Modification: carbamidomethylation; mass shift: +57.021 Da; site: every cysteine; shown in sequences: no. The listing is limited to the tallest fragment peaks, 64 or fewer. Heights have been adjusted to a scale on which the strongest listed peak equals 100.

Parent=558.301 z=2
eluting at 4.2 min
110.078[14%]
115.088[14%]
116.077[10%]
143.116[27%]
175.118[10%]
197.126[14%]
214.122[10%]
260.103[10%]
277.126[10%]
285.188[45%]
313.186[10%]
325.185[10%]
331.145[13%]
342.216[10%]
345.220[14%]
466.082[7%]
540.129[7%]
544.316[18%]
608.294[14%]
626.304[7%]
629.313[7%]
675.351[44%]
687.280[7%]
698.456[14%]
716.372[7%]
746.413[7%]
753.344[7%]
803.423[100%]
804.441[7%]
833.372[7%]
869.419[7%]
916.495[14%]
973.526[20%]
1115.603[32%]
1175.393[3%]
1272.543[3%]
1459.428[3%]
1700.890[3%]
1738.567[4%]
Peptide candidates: {"AAGIGAMQAVAR": "99%"}
Monoisotopic mass: 1114.5917 Da; Intensity explained: 53%; Cleavages seen: 7 of 11; Residues whose order the peaks leave open: G5-A6, Q8-A9, V10-A11
Marked peaks: 175.118 -> y1, 345.220 -> y3, 544.316 -> y5, 675.351 -> y6, 803.423 -> y8, 916.495 -> y9, 973.526 -> y10, 313.186 -> b4, 115.088 -> a2, 285.188 -> a4, 260.103 -> int(MQ)

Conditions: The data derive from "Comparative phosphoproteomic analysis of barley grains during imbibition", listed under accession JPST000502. Sample conditions: organism: Hordeum vulgare; strain: Golden Promise; material: embryo; extract: phosphopeptide enrichment (HAMMOC, titania). Enzymatic digestion was performed using trypsin. Run on TripleTOF 5600.